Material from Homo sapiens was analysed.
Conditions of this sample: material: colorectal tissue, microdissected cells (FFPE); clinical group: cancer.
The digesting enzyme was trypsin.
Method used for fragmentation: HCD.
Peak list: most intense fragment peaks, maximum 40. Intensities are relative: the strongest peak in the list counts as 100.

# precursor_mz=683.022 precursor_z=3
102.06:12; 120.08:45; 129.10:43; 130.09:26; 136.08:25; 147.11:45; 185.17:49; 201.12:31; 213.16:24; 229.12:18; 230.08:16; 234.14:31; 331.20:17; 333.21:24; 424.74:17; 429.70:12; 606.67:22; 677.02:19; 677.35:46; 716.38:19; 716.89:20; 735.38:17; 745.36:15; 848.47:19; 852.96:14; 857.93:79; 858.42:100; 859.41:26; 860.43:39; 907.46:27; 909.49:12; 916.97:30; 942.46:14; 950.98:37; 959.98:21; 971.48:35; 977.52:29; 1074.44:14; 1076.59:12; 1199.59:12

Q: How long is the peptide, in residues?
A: 17 residues long.

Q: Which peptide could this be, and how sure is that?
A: {"NDLTREEIVELMRDVSK": "firm, 99%"}

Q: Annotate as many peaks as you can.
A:
* 147.11 = y(1)+
* 234.14 = y(2)+
* 333.21 = y(3)+
* 735.38 = y(6)+
* 848.47 = y(7)+
* 424.74 = y(7)++
* 977.52 = y(8)+
* 1076.59 = y(9)+
* 852.96 = y(14)++
* 909.49 = y(15)++
* 606.67 = y(15)+++
* 230.08 = b(2)+
* 429.70 = b(7)++
* 971.48 = b(8)+
* 1199.59 = b(10)+
* 857.93 = b(14)++
* 907.46 = b(15)++
* 950.98 = b(16)++
* 129.10 = y(1)-H2O+
* 130.09 = y(1)-NH3+
* 942.46 = b(16)-NH3++
* 677.02 = precursor-H2O+++
* 677.35 = precursor-NH3+++
* 185.17 = IV-CO internal
* 201.12 = DL-CO internal
* 213.16 = IV internal
* 229.12 = DL internal
* 102.06 = immonium E